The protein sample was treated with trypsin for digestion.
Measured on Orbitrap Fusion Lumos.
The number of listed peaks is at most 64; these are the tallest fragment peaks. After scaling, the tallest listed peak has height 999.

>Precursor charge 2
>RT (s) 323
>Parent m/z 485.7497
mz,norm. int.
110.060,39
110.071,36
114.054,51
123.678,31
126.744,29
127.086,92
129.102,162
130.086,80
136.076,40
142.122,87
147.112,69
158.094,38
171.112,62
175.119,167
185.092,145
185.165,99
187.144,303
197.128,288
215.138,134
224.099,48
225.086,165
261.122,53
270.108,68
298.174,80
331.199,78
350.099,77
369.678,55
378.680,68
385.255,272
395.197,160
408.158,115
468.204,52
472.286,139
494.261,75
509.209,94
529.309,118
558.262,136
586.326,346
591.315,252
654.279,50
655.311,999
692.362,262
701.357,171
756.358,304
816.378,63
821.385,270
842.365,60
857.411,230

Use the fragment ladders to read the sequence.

For the precursor at m/z 485.7497 in charge state 2+, the neutral mass is 969.485 Da.

y series, C-terminal end first, starting from the mass of water plus a proton (19.018):
y1 147.112: +128.094 = K
y3 395.197: +248.085 = a gap that may be M(+15.99) + T (this step gives no order)
y4 558.262: +163.065 = Y
y5 655.311: +97.049 = P
y6 756.358: +101.047 = T
y7 857.411: +101.053 = T
Spacing between the final y ion and MH+: 113.08 = L/I

Result: LTTPY<248.085>K, incomplete where a mass is shown. Read L as L or I.

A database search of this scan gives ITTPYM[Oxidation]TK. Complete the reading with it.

248.085 Da is M[Oxidation]T, whose residues add up to 248.083.
Total: 969.484 Da calculated, 969.485 Da from the precursor.

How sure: 99%
Ions assigned:
y_1-H2O 129.102
y_1-NH3 130.086
Y immonium 136.076
y_1 147.112
a_2 187.144
b_2-H2O 197.128
b_2 215.138
int PY 261.122
b_3-H2O 298.174
y_3-CH4SO 331.199
y_6-H2O(2+) 369.678
y_6(2+) 378.680
y_3 395.197
int PYM[Oxidation] 408.158
y_4-CH4SO 494.261
int TPYM[Oxidation] 509.209
y_4 558.262
y_5-CH4SO 591.315
y_5 655.311
y_6-CH4SO 692.362
y_6 756.358
y_7 857.411